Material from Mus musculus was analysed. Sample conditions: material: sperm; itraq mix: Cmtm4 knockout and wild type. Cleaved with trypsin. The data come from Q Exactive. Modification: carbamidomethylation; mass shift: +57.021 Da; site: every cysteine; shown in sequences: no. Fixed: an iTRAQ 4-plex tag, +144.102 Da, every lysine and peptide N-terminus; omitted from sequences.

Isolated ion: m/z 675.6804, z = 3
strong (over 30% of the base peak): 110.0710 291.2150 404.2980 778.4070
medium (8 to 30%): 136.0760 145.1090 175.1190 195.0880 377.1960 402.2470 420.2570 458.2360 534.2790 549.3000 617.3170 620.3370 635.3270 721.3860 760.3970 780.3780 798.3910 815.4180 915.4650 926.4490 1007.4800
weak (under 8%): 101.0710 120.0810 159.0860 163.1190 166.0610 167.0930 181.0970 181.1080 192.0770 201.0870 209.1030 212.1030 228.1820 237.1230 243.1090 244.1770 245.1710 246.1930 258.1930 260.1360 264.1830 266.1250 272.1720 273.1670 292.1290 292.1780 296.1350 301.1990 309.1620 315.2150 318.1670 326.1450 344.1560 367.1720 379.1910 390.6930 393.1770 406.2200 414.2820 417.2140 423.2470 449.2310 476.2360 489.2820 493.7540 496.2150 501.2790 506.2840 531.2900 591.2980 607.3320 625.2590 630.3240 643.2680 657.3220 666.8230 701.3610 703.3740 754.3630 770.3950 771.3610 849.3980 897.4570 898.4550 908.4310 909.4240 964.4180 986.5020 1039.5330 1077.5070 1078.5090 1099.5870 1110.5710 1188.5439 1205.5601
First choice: FNQTYQLAHGTAEEK, 99%
Mods: only the fixed ones | Mass error: -0.7 ppm | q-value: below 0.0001 | Organism: Mus musculus | Order not shown by the fragments: none
Assigned peaks: 101.0710 is immonium Q, 110.0710 is immonium H, 120.0810 is immonium F, 136.0760 is immonium Y, 145.1090 is whole tag, 167.0930 is internal HG-CO, 181.1080 is internal AH-CO, 195.0880 is internal HG, 201.0870 is internal AE, 209.1030 is internal AH, 243.1090 is internal NQ, 264.1830 is a1, 266.1250 is internal AHG, 291.2150 is y1, 292.1290 is internal YQ, 292.1780 is b1, 296.1350 is internal HGT, 326.1450 is internal NQT-H2O, 344.1560 is internal NQT, 367.1720 is internal AHGT, 393.1770 is internal QTY, 402.2470 is y2-H2O, 406.2200 is b2, 420.2570 is y2, 449.2310 is y7-H2O^2, 458.2360 is y7^2, 493.7540 is y8^2, 506.2840 is a3, 531.2900 is y3-H2O, 534.2790 is b3, 549.3000 is y3, 607.3320 is a4, 617.3170 is b4-H2O, 620.3370 is y4, 635.3270 is b4, 703.3740 is y5-H2O, 721.3860 is y5, 760.3970 is y6-H2O, 770.3950 is a5, 778.4070 is y6, 780.3780 is b5-H2O, 798.3910 is b5, 897.4570 is y7-H2O, 898.4550 is a6, 908.4310 is b6-H2O, 909.4240 is b6-NH3, 915.4650 is y7, 926.4490 is b6, 986.5020 is y8, 1039.5330 is b7, 1099.5870 is y9, 1110.5710 is b8